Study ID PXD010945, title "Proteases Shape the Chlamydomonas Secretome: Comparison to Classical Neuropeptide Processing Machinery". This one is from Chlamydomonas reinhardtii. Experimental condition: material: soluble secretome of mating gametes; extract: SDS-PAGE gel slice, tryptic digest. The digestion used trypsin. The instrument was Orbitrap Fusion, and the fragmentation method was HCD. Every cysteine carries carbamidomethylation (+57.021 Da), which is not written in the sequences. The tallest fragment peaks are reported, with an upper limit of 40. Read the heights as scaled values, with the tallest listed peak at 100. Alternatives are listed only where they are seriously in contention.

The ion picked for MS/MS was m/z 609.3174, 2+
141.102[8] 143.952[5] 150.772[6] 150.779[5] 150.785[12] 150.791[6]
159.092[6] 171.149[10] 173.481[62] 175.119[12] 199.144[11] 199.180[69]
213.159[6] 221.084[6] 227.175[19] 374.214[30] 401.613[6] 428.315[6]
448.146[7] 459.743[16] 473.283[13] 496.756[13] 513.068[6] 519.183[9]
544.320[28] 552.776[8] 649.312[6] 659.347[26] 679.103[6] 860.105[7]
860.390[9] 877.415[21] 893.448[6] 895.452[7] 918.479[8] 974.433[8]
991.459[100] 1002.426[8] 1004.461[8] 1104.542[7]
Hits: {"LINW[+31.9898]DAVAQR": 0.90}
Mods: dioxidation on W4; Elemental formula: C53H84N16O17; Theoretical neutral mass: 1216.6200 Da; Precursor mass error: +0.2 ppm; Bond coverage: 8 of 9; Precursor neutral mass: 1216.620 Da
Fragment matches: 991.459 [y8] | 199.180 [a2] | 374.214 [y3] | 544.320 [y5] | 659.347 [y6] | 877.415 [y7] | 227.175 [b2] | 473.283 [y4] | 175.119 [y1] | 519.183 [NW[+31.9898]DA internal] | 860.390 [y7-17] | 552.776 [y9^2+] | 974.433 [y8-17] | 448.146 [NW[+31.9898]D internal] | 1104.542 [y9] | 159.092 [imm. W]